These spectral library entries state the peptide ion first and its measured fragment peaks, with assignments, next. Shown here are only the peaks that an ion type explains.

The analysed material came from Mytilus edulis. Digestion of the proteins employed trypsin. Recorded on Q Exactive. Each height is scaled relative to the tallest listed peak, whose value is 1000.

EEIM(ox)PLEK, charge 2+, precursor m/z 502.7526
70.065(218) (imm(P))
84.044(303) (imm(E-H2O))
84.081(562) (imm(K-NH3))
86.096(1000) (imm(L/I))
102.055(225) (a1+)
129.102(390) (y1-H2O+)
130.086(159) (y1-NH3+)
147.112(233) (y1+)
183.149(128) (internal PL-CO)
211.143(111) (internal PL)
215.137(28) (internal EI-CO)
231.097(145) (a2+)
241.081(90) (b2-H2O+)
243.133(26) (internal EI)
258.143(200) (y2-H2O+)
259.091(67) (b2+)
261.125(49) (internal IM(ox))
276.154(184) (y2+)
308.158(28) (y5-H2O++)
340.186(119) (internal PLE)
354.164(243) (b3-H2O+)
389.237(64) (y3+)
486.290(674) (y4+)
569.326(106) (y5-CH4SO+)
633.325(214) (y5+)
682.407(57) (y6-CH4SO+)
746.409(88) (y6+)
How sure: very high, 99%

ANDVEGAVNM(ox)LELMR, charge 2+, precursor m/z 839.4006
169.060(49) (b2-NH3+)
175.118(191) (y1+)
186.087(250) (b2+)
201.123(35) (internal VE-CO)
228.133(34) (internal GAV)
229.117(34) (internal VE)
230.077(150) (internal ND)
258.108(32) (internal EGA)
283.103(33) (b3-H2O+)
284.086(182) (b3-NH3+)
301.113(1000) (b3+)
306.159(90) (y2+)
329.145(48) (internal NDV)
344.146(31) (internal DVE)
372.187(131) (a4+)
400.180(53) (b4+)
419.245(202) (y3+)
548.284(97) (y4+)
661.367(118) (y5+)
744.406(40) (y6-CH4SO+)
808.406(45) (y6+)
858.450(430) (y7-CH4SO+)
922.445(327) (y7+)
957.515(433) (y8-CH4SO+)
1021.518(270) (y8+)
1028.555(189) (y9-CH4SO+)
1085.575(899) (y10-CH4SO+)
1092.544(97) (y9+)
1130.502(84) (b11+)
1149.570(609) (y10+)
1214.618(707) (y11-CH4SO+)
1260.606(44) (y11-H2O+)
1278.611(490) (y11+)
1313.692(79) (y12-CH4SO+)
1492.704(42) (y13+)
How sure: very high, 99%